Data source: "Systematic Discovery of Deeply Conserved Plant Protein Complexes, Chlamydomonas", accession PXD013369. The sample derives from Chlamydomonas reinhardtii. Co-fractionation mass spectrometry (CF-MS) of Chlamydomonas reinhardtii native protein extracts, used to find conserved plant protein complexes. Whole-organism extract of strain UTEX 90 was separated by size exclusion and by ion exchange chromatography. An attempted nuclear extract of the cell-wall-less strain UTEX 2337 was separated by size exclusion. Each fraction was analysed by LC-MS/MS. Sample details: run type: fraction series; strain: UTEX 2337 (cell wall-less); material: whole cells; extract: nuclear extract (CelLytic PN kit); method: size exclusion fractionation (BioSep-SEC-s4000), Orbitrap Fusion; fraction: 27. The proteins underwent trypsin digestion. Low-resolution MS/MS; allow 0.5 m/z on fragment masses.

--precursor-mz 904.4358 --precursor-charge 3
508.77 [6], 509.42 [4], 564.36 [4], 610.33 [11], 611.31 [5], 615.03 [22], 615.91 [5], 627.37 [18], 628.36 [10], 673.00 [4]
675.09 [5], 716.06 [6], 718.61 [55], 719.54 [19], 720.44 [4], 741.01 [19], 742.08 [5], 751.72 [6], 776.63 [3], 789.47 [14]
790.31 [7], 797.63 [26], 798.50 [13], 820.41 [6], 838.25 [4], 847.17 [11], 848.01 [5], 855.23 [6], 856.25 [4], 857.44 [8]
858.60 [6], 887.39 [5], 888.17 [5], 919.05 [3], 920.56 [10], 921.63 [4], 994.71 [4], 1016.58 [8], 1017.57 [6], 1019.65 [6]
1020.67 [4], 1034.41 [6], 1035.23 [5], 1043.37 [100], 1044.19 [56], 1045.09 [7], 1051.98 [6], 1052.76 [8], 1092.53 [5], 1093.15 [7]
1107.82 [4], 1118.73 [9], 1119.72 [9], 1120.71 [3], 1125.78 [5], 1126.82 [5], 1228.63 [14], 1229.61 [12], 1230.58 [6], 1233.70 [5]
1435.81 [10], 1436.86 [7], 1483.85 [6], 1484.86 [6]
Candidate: SGSETVGGNGNGGGGRSYTPLQISM(ox)ALK (25%); alternatively other (75%)
Ions assigned: 673.00 is b16 2+, 797.63 is b18 2+, 1016.58 is y9, 1125.78 is y23 2+